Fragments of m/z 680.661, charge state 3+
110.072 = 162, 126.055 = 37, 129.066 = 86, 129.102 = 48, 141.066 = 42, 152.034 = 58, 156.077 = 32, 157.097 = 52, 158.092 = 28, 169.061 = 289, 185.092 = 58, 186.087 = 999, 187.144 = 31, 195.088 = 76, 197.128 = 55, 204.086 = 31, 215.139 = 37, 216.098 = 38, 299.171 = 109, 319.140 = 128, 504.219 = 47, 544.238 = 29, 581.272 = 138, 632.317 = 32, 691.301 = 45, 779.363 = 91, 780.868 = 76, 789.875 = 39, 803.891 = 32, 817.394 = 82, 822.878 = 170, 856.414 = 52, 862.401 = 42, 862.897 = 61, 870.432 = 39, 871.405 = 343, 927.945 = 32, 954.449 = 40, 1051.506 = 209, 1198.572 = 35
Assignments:
319.140	y2 +HY
504.219	y4 +GQ
632.317	y5 +K
817.394	y7 +GQ
954.449	y8 +H
1051.506	y9 +P
1198.572	y10 +F
779.363	y14++
822.878	y15++ +S
871.405	y16++ +P
581.272	y16+++
927.945	y17++ +L
186.087	b2 +GQ
299.171	b3 +L
862.401	y16-H2O++
862.897	y16-NH3++
169.061	b2-NH3
158.092	a2
157.097	int(PS-CO)
185.092	int(PS)
195.088	int(HG)
216.098	int(SQ)
544.238	int(PSGSSQ)
110.072	immonium H
Best hit: GQLPSGSSQFPHGQKGQHY
Posterior probability: 0.99
Molecular formula: C89H130N28O28
Calculated monoisotopic mass: 2038.9609 Da
Intensity explained: 82%
Bond coverage: 11 of 18
Measured neutral mass: 2038.961 Da

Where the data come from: This one is from Homo sapiens. Experimental condition: material: seminal plasma. Fragmentation was done with HCD.